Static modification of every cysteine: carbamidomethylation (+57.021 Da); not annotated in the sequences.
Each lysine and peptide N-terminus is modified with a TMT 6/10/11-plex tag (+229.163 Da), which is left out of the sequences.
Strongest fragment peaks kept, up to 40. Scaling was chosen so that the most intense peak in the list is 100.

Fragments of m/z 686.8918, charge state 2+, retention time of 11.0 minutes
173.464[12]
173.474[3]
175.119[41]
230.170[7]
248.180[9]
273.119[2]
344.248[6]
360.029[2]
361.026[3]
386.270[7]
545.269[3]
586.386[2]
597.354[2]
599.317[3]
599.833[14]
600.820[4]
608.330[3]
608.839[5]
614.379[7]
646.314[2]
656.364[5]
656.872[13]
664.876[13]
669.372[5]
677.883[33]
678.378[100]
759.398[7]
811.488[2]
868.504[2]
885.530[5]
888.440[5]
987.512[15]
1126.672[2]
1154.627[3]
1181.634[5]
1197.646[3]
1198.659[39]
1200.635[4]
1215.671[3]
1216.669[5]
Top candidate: RVEITGPTDR
Conf.: 99%
Runners-up: nothing close
Monoisotopic mass: 1371.7673 Da
Matched intensity: 74%
Backbone bonds with an ion: 7 of 9
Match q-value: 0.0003
Protein: Malate synthase (CTHT_0012510, G0S166)
Protein positions: 92-101
Species: Chaetomium thermophilum
Precursor neutral mass: 1371.769 Da
Residues the ladder does not order: P7-D9
Peak identities: 175.119 (y1+), 230.170 (cleaved tag), 273.119 (y2-NH3+), 386.270 (b1+), 545.269 (y5+), 586.386 (a3+), 597.354 (b3-NH3+), 599.833 (b9++), 614.379 (b3+), 646.314 (y6+), 677.883 (precursor-H2O++), 678.378 (precursor-NH3++), 759.398 (y7+), 811.488 (b5-NH3+), 868.504 (b6-NH3+), 885.530 (b6+), 888.440 (y8+), 987.512 (y9+), 1181.634 (b9-NH3+), 1198.659 (b9+)

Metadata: The sample material stems from Thermochaetoides thermophila. Recorded for this sample: strain: CGMCC 3.17990; material: mycelium; medium: CCM medium; time: 3 days growth; temperature: 30, 50 and 55 °C mixed in one TMT set; fraction: 1. The digesting enzyme was trypsin. Instrument: Q Exactive Plus; fragmentation: HCD.